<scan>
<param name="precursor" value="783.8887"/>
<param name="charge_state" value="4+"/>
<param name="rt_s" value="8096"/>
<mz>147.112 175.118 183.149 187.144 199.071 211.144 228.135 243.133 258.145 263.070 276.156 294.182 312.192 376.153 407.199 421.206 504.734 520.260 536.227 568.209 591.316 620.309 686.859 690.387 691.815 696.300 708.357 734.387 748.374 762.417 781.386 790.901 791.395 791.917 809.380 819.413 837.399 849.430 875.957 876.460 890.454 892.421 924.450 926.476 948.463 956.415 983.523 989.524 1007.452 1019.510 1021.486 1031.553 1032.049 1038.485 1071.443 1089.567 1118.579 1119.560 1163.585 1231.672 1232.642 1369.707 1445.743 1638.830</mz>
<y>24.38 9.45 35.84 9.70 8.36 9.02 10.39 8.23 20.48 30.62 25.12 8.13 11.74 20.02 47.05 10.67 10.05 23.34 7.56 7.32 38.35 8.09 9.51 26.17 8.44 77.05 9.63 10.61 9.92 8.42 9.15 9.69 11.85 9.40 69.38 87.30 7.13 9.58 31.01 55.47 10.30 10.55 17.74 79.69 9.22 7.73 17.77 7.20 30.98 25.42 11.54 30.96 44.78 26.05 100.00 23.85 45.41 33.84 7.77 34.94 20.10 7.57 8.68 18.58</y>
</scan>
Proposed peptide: KYESGMIM[+15.9949]DPITLGPDHLVEEAVALMEK, 0.99
Modifications: oxidation on M8
Formula: C137H222N32O45S3
Theoretical neutral mass: 3131.5229 Da
Matched intensity: 74%
Bonds covered: 18 of 27
Protein match: Inosine-5'-monophosphate dehydrogenase (guaB, Q6MLD1)
Location: 88-115
Precursor neutral mass: 3131.526 Da
Residues the ladder does not order: K1-E3, S4-M6, P10-I11, P15-H17, E21-A22, A24-L25
Assignments: y1 = 147.112, y2 = 276.156, y3 = 407.199, y5 = 591.316, y6 = 690.387, y8 = 890.454, y9 = 1019.510, y10 = 1118.579, y11 = 1231.672, y14(2+) = 790.901, y15(2+) = 819.413, y16(2+) = 875.957, y17(2+) = 926.476, y19(2+) = 1031.553, b3 = 421.206, b6 = 696.300, b7 = 809.380, b8 = 956.415, b9 = 1071.443, b9(2+) = 536.227, b12(2+) = 691.815, b13(2+) = 748.374, y2-H2O = 258.145, b8-CH4SO = 892.421, b9-CH4SO = 1007.452, a7 = 781.386, internal PI-CO = 183.149, internal PI = 211.144, internal M[+15.9949]D = 263.070, internal PIT-H2O = 294.182, internal PIT = 312.192, internal IM[+15.9949]D = 376.153, y16(2+)+i = 876.460, y19(2+)+i = 1032.049

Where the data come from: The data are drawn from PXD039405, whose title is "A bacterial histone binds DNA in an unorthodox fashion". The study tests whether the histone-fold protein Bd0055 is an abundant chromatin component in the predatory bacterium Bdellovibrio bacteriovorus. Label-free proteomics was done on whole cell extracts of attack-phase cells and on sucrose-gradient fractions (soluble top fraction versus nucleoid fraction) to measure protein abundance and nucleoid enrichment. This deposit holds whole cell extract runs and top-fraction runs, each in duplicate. Recorded for this sample: organism: Bdellovibrio bacteriovorus; material: cells; extract: whole cell extract; method: Q Exactive, HCD, 120 min gradient. Proteins were digested with trypsin. Precursors were fragmented using HCD.